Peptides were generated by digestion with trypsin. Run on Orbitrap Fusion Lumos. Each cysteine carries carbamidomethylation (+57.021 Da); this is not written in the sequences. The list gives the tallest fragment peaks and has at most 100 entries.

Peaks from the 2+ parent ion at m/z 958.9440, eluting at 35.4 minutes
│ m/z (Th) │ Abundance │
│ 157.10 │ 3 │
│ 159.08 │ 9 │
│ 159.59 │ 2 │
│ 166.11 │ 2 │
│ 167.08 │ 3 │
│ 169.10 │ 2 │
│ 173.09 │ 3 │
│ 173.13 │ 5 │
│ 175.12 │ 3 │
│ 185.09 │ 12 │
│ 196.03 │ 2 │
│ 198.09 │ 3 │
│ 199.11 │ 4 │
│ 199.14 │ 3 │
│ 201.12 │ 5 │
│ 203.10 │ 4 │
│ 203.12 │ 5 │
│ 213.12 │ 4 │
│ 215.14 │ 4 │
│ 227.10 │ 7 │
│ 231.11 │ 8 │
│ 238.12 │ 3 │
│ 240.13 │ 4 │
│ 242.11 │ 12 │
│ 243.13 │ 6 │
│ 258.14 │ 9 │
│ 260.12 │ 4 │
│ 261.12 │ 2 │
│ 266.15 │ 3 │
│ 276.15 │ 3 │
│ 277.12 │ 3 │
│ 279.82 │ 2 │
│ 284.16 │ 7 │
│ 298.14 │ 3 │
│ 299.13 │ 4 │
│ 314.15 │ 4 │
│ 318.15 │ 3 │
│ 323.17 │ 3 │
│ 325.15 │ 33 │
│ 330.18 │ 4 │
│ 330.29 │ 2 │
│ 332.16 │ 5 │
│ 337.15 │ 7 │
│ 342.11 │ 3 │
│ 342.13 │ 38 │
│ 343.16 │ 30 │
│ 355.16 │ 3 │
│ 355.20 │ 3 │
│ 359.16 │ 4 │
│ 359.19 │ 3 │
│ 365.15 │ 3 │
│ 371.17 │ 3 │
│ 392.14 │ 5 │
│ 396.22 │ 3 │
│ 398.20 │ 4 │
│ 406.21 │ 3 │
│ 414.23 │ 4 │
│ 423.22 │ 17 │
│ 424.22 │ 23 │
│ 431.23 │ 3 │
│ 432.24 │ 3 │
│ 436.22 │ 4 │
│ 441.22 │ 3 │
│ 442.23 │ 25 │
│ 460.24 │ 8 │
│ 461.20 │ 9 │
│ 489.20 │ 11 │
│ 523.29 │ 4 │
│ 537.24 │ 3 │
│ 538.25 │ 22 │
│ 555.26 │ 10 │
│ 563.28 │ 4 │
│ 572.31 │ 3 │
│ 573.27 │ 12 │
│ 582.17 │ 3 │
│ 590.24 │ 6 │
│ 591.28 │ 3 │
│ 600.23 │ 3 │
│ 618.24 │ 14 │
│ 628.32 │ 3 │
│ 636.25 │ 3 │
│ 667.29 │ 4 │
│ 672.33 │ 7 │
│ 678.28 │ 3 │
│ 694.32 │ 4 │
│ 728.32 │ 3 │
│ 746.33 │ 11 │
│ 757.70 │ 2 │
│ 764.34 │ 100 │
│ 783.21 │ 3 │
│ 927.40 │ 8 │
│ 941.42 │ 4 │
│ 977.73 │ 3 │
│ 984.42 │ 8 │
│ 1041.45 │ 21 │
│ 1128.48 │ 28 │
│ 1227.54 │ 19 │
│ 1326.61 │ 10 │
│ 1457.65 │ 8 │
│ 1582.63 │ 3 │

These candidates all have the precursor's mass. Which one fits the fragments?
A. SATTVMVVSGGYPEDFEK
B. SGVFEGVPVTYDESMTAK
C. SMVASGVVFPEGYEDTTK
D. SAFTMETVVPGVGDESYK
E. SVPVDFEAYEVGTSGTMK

A
How many b and y ions match? 16 for A, 0 for B, 1 for C, 1 for D and 2 for E.

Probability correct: 99%
Ion assignments: y6 at 764.34, internal PED at 342.13, b4-H2O at 343.16, y10 at 1128.48, b5-H2O at 442.23, y4 at 538.25, y9 at 1041.45, y11 at 1227.54, y3 at 423.22, internal PEDFE at 618.24, b3-H2O at 242.11, internal TT-H2O at 185.09, b6-H2O at 573.27, internal PEDF at 489.20, y6-H2O at 746.33, y12 at 1326.61, y2-H2O at 258.14, b2 at 159.08, y8 at 984.42, b5 at 460.24, y13 at 1457.65, internal VM at 231.11, y7 at 927.40, internal PE at 227.10, b7-H2O at 672.33, internal EDF at 392.14, internal VM-CO at 203.12, internal TV at 201.12, internal TVM at 332.16, internal TV-CO at 173.13, internal TVM-H2O at 314.15, internal VMV at 330.18, a6 at 563.28, internal PE-CO at 199.11, y5 at 667.29, internal TT at 203.10, b3 at 260.12, y2 at 276.15, a5 at 432.24, internal SGGY at 365.15, b6 at 591.28, internal TVMV at 431.23, internal AT at 173.09, internal FE at 277.12, internal VV at 199.14, internal YP at 261.12